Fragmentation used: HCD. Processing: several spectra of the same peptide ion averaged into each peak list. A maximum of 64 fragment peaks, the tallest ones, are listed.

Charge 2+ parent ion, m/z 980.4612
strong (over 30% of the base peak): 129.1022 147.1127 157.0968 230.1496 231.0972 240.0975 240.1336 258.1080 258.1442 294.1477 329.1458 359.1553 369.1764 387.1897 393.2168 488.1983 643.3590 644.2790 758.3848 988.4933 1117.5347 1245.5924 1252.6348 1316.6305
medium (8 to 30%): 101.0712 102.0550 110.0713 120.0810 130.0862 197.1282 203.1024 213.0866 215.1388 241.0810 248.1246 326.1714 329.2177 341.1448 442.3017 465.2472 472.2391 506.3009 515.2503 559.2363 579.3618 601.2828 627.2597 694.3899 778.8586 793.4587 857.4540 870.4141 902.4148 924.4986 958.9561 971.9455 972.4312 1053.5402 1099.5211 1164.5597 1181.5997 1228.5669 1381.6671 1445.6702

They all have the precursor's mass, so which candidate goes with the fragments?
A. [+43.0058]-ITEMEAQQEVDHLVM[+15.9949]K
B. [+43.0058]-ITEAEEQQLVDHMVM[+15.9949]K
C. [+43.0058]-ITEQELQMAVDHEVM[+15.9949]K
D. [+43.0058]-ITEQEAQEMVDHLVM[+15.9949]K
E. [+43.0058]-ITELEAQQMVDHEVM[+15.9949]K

D. Per candidate, the matched b and y ions number 11 for A, 9 for B, 11 for C, 18 for D and 7 for E.

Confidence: 99%
Marked peaks:
101.0712,immonium Q
102.0550,immonium E
110.0713,immonium H
129.1022,a1
130.0862,y1-NH3
147.1127,y1
157.0968,b1
203.1024,internal-TE-CO
213.0866,internal-TE-H2O
230.1496,a2
231.0972,internal-TE
240.0975,internal-EQ-H2O
240.1336,b2-H2O
258.1080,internal-EQ
258.1442,b2
294.1477,y2
329.1458,internal-QEA
329.2177,y3-CH4SO
341.1448,internal-TEQ-H2O
359.1553,internal-TEQ
369.1764,b3-H2O
387.1897,b3
393.2168,y3
442.3017,y4-CH4SO
465.2472,internal-VDHL
488.1983,internal-TEQE
506.3009,y4
515.2503,b4
579.3618,y5-CH4SO
627.2597,b5-NH3
643.3590,y5
694.3899,y6-CH4SO
758.3848,y6
778.8586,y13-NH3++
793.4587,y7-CH4SO
857.4540,y7
870.4141,y15-CH4SO++
902.4148,y15++
924.4986,y8-CH4SO
971.9455,precursor-NH3++
972.4312,b8
988.4933,y8
1053.5402,y9-CH4SO
1099.5211,y9-H2O
1117.5347,y9
1181.5997,y10-CH4SO
1228.5669,y10-NH3
1245.5924,y10
1252.6348,y11-CH4SO
1316.6305,y11
1381.6671,y12-CH4SO
1445.6702,y12